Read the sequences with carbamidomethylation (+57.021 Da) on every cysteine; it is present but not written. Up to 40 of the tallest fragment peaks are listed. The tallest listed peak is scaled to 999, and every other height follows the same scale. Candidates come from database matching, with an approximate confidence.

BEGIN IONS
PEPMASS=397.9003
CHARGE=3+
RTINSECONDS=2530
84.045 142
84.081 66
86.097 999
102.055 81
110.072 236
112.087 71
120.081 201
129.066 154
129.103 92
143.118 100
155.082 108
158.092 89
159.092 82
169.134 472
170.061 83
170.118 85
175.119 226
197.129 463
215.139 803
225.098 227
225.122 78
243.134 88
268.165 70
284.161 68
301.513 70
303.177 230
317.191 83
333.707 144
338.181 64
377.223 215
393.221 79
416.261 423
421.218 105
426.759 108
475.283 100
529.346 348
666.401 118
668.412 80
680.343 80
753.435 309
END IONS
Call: EIPVSHLLAGR (prob. 0.99)
PTMs: none; Formula: C53H90N16O15; Error: +1.6 ppm; Explained intensity: 84%; Backbone bonds with an ion: 8 of 10; From protein: FAD binding domain-containing protein (OGH68_13410, A0ABY6I9E3); Location: 149-159; Protein's organism: Streptomyces peucetius; Observed mass: 1190.679 Da
Fragment matches: 84.045 imm. E-H2O, 86.097 imm. L/I, 102.055 a1, 110.072 imm. H, 112.087 imm. R-NH3, 129.066 int. AG, 158.092 y1-NH3, 169.134 int. PV-CO, 175.119 y1, 197.129 int. PV, 215.139 a2, 225.098 int. SH, 225.122 b2-H2O, 243.134 b2, 284.161 int. PVS, 303.177 y3, 317.191 y9+++, 333.707 y6++, 338.181 int. SHL, 377.223 y7++, 416.261 y4, 421.218 int. PVSH, 426.759 y8++, 475.283 y9++, 529.346 y5, 666.401 y6, 753.435 y7

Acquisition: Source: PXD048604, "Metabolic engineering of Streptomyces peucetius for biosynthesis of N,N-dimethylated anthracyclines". Organism of origin: Streptomyces peucetius subsp. caesius. Protease used: trypsin. Mass spectrometer: Q Exactive HF. Fragmentation method: HCD.